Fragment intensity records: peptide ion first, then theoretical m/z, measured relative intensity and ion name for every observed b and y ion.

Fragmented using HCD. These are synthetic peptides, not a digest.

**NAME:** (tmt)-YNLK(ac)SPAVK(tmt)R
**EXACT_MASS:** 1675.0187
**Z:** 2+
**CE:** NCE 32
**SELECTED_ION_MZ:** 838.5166
Ion m/z  I(rel)  label
175.119  919  y1
393.234  989  b1
400.271  769  y5 2+
507.276  989  b2
532.377  160  y2
585.382  180  y8 2+
620.361  579  b3
631.445  100  y3
642.404  210  y9 2+
751.461  400  b9 2+
790.466  999  b4
799.535  999  y5
877.498  629  b5
886.567  789  y6
1045.588  130  b7
1056.673  589  y7
1144.656  110  b8
1169.757  360  y8
1283.800  729  y9

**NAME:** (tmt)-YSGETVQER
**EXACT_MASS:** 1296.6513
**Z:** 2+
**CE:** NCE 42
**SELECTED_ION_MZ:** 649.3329
Ion m/z  I(rel)  label
175.119  999  y1
304.162  110  y2
393.234  320  b1
432.220  100  y3
480.266  170  b2
531.289  90  y4
537.287  180  b3
632.336  300  y5
666.330  749  b4
761.379  30  y6
767.377  849  b5
818.400  160  y7
866.446  270  b6
905.432  410  y8
994.504  140  b7

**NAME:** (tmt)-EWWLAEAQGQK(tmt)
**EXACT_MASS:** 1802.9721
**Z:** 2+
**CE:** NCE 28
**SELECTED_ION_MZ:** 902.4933
Ion m/z  I(rel)  label
359.213  999  b1
376.276  519  y1
504.334  140  y2
545.292  709  b2
561.356  599  y3
630.351  10  y9 2+
689.414  300  y4
723.391  30  y10 2+
731.371  579  b3
760.451  529  y5
844.456  490  b4
889.494  300  y6
915.493  280  b5
960.531  460  y7
1044.535  210  b6
1073.615  240  y8
1115.572  100  b7
1243.631  50  b8
1259.695  100  y9
1300.652  10  b9
1428.711  10  b10
1445.774  40  y10

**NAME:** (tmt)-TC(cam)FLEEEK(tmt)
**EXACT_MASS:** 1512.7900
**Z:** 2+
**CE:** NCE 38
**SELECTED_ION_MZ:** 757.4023
Ion m/z  I(rel)  label
331.218  749  b1
376.276  999  y1
491.249  619  b2
505.318  509  y2
634.361  410  y3
638.317  549  b3
751.401  370  b4
763.404  340  y4
876.488  220  y5
880.444  410  b5
1009.486  270  b6
1023.556  150  y6
1138.529  150  b7
1183.587  130  y7